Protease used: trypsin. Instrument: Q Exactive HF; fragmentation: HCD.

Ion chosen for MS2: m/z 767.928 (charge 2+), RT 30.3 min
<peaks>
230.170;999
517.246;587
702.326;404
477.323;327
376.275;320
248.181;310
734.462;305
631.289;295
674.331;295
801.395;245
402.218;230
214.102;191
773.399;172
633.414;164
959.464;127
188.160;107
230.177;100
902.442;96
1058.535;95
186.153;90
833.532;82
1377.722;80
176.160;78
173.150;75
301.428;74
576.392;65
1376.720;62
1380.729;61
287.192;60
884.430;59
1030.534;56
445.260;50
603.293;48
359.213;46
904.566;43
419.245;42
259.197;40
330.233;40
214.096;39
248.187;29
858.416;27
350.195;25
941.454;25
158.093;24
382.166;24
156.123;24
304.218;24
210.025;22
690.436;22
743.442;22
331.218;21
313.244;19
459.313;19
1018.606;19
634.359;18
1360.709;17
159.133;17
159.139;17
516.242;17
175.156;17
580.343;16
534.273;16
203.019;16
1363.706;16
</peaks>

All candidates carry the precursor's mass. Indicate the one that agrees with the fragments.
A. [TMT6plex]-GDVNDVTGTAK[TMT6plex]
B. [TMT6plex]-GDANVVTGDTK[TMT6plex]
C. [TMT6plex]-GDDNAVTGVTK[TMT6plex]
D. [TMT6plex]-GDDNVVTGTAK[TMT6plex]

Candidate C. Tally of matched b and y ions: 3 for A, 5 for B, 17 for C and 7 for D.

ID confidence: 0.99
Explained peaks: 376.275 = y1; 477.323 = y2; 576.392 = y3; 633.414 = y4; 734.462 = y5; 833.532 = y6; 904.566 = y7; 1018.606 = y8; 287.192 = b1; 402.218 = b2; 517.246 = b3; 631.289 = b4; 702.326 = b5; 801.395 = b6; 902.442 = b7; 959.464 = b8; 1058.535 = b9; 459.313 = y2-H2O; 884.430 = b7-H2O; 941.454 = b8-H2O; 259.197 = a1; 603.293 = a4; 674.331 = a5; 773.399 = a6; 1030.534 = a9; 230.170 = tag ion